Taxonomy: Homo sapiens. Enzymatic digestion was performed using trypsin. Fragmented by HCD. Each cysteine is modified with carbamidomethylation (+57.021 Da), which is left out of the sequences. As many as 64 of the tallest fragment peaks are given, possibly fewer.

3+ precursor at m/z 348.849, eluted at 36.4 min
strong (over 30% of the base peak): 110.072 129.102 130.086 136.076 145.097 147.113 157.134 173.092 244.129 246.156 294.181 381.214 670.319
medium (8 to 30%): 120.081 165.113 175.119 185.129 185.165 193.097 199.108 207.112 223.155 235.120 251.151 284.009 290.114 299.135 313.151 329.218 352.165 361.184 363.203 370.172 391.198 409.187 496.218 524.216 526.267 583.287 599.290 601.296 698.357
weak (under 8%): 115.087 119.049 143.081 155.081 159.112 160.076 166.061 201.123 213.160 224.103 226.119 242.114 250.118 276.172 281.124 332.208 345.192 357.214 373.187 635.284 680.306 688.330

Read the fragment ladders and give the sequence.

The precursor, m/z 348.849 with charge state 3+, has neutral mass 1043.525 Da.

y ions read from the C-terminal end; the starting point is water plus a proton (19.018):
y1 147.113: +128.095 = K
y2 294.181: +147.068 = F
y3 381.214: +87.033 = S
y5 601.296: +220.082 = a mass that would fit G + Y
y6 688.330: +87.034 = S
From the end of the y ladder to the whole peptide (MH+): 356.20 = a gap, left open

b series, reading in from the N-terminus, initial value a proton (1.007):
b2 173.092: +172.085 = a mass that would fit A + T
b3 244.129: +71.037 = A
b4 357.214: +113.085 = L/I

The steps fix [172.085]ALS[220.082]SFK, where a mass stands for residues that they leave open. L is written for L/I.

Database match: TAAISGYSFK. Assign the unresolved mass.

TA weighs 172.085, for the gap of 172.085.
GY weighs 220.085, for the gap of 220.082.
The whole peptide comes to 1043.529 Da, against 1043.525 measured.

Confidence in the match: 99%
Fragment annotation: y1 (147.11) | y2 (294.18) | y3 (381.21) | y5 (601.30) | y6 (688.33) | b2 (173.09) | b3 (244.13) | b4 (357.21) | y1-H2O (129.10) | y1-NH3 (130.09) | y2-H2O (276.17) | y3-H2O (363.20) | y4-H2O (526.27) | y5-H2O (583.29) | y6-H2O (670.32) | b2-H2O (155.08) | b3-H2O (226.12) | a2 (145.10) | a4 (329.22) | int AA-CO (115.09) | int AA (143.08) | int AI-CO (157.13) | int AI (185.13) | int IS (201.12) | immonium F (120.08) | immonium Y (136.08)